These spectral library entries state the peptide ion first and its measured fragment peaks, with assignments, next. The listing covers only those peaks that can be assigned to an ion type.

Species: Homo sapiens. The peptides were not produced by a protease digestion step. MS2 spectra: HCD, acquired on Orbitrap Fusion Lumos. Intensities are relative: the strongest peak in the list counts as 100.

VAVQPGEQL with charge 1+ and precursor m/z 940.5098
127.09 2 internal PG-CO
143.12 2 a2
155.08 6 internal PG
159.08 1 internal GE-CO
171.11 9 b2
187.07 8 internal GE
226.12 2 internal QP
228.13 8 internal VQ
240.10 3 internal EQ-H2O
242.15 6 y2-H2O
258.11 4 internal EQ
260.16 7 y2
270.18 5 b3
284.12 14 internal PGE
297.12 2 internal GEQ-H2O
299.17 4 internal AVQ
315.13 6 internal GEQ
370.25 2 a4
398.24 5 b4
412.18 32 internal QPGE
446.22 2 y4
525.27 9 y5-H2O
526.25 4 y5-NH3
543.28 100 y5
653.33 12 y6-H2O
671.34 3 y6
681.36 3 b7
809.41 2 b8
Confidence: secure, 99%

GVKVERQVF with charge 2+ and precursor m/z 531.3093
120.08 10 imm F
129.10 99 a2
157.10 6 b2
166.09 8 y1
265.15 3 y2
285.19 3 b3
366.25 3 b4-H2O
384.26 13 b4
399.23 10 b7++
440.26 2 b8-NH3++
444.75 12 y7-NH3++
448.77 19 b8++
453.26 59 y7++
502.80 2 y8++
513.28 2 internal VERQ
522.80 4 precursor-NH3++
549.32 9 y4
660.35 3 y5-H2O
669.41 3 b6
678.36 47 y5
760.40 2 y6-NH3
777.43 100 y6
797.46 8 b7
868.54 3 a8
896.53 6 b8
905.52 41 y7
Confidence: secure, 99%